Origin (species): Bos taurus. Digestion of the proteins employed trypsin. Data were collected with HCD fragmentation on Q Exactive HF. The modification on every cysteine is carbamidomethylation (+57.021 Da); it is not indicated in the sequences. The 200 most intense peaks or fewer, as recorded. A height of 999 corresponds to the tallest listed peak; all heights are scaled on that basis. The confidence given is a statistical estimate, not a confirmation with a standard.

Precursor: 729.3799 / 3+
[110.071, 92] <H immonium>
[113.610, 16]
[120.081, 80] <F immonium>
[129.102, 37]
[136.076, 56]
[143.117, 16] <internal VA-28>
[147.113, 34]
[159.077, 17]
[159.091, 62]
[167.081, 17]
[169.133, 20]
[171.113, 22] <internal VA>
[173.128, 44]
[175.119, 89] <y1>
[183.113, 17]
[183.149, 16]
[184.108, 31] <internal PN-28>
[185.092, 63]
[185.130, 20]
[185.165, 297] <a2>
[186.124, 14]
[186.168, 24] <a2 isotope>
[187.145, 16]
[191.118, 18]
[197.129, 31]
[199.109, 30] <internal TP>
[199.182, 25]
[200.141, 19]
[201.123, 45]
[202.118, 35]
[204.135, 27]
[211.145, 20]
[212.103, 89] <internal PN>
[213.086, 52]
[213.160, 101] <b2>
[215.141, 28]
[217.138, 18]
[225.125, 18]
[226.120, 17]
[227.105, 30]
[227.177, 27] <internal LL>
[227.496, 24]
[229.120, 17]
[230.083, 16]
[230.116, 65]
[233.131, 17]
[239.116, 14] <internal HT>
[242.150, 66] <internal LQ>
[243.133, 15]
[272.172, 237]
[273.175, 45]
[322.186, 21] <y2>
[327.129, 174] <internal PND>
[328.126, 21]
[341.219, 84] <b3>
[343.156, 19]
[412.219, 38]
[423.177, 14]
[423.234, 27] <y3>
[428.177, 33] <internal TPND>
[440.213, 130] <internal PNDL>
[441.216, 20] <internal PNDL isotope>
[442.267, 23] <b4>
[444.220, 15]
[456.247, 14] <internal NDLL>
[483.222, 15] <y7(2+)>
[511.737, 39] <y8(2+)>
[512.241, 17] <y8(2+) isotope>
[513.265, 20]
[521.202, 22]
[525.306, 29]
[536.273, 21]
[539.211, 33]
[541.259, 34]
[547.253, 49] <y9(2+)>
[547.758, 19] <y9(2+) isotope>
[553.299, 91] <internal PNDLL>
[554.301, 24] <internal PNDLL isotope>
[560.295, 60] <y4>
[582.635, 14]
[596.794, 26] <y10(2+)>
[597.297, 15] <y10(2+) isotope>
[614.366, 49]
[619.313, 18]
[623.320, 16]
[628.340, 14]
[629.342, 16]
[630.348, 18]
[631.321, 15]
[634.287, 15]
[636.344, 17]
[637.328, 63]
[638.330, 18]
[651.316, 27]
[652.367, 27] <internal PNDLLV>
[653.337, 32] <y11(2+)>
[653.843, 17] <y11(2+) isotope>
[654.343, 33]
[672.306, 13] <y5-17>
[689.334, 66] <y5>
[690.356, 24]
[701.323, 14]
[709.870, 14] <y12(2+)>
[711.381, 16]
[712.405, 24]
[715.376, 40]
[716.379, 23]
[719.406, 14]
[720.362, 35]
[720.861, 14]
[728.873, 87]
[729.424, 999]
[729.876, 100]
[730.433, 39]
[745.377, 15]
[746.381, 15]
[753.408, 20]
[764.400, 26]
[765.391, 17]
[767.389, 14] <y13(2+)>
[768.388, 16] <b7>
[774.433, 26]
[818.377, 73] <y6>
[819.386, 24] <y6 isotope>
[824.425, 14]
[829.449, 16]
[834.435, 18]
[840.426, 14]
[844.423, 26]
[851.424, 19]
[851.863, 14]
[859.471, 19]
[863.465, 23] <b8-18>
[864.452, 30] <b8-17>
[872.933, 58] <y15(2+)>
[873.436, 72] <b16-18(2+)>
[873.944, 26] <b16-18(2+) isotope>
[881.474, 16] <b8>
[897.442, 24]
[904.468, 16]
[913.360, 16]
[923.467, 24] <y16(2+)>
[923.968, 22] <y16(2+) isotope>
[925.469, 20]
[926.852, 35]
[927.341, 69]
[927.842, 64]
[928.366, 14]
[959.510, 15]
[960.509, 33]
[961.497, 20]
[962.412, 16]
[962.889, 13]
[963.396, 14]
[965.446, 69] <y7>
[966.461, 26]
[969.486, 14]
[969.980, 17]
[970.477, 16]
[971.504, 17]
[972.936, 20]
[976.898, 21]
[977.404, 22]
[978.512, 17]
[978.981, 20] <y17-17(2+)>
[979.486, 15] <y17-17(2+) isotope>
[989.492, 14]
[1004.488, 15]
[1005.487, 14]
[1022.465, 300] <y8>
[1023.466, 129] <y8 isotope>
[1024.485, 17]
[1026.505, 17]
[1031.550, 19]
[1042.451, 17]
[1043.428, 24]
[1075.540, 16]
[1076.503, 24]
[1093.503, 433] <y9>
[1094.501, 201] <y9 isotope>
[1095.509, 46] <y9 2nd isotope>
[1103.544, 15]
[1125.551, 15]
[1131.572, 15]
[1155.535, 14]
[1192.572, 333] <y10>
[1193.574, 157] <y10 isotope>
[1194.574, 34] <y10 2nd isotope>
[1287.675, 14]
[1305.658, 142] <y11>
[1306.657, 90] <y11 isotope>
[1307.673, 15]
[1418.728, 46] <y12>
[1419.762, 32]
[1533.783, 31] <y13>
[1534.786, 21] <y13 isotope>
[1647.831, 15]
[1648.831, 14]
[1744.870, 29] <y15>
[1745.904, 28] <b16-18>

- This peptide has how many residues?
  The peptide is 19 residues long.

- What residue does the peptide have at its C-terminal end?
  Arginine, written R.

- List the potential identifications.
  VLQTPNDLLVAGFEEHTFR
Reliability: high